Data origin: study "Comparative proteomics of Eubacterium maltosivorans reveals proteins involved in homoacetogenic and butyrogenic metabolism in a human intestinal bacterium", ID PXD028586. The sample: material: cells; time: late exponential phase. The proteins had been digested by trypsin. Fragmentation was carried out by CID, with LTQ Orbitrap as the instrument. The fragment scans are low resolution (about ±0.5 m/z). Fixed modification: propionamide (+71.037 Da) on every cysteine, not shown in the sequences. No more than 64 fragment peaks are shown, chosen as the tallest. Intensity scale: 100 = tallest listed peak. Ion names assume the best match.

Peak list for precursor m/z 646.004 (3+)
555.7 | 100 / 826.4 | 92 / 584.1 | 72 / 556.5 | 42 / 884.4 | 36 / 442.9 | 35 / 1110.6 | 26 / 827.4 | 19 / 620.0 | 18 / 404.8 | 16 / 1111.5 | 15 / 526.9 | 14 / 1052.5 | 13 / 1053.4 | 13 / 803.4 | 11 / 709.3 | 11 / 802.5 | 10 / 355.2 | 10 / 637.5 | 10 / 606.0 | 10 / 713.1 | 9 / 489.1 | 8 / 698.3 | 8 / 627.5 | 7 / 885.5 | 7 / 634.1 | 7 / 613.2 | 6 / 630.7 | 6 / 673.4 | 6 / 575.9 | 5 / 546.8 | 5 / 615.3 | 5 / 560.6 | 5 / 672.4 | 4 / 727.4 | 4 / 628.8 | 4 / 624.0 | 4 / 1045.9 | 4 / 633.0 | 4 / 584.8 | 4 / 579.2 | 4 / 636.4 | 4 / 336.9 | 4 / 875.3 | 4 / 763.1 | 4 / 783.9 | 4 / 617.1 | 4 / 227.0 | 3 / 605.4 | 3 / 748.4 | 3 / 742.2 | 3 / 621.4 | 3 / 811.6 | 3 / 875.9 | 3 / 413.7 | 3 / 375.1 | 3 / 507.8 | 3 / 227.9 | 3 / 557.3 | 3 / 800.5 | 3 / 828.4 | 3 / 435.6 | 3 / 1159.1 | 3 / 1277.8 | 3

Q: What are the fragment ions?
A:
375.1 y3
672.4 y6
336.9 y6++
884.4 y8
442.9 y8++
1110.6 y10
555.7 y10++
605.4 y11++
698.3 y13++
763.1 y14++
811.6 y15++
727.4 b7
826.4 b8
413.7 b8++
1052.5 b10
526.9 b10++
633.0 b12++
802.5 y15-H2O++
709.3 b7-H2O
355.2 b7-H2O++
404.8 b8-H2O++
827.4 b8 isotope
885.5 y8 isotope
1111.5 y10 isotope

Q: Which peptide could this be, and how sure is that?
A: KVSPEVSVPEPDPAETVR
Confidence in the match: secure, 99%

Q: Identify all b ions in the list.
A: b7, b8, b10 and b12.

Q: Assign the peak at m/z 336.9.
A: m/z 336.9 is assigned as y6++, that is, the last 6 residues (PAETVR), charge 2+.

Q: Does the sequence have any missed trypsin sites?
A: 1, namely after K1.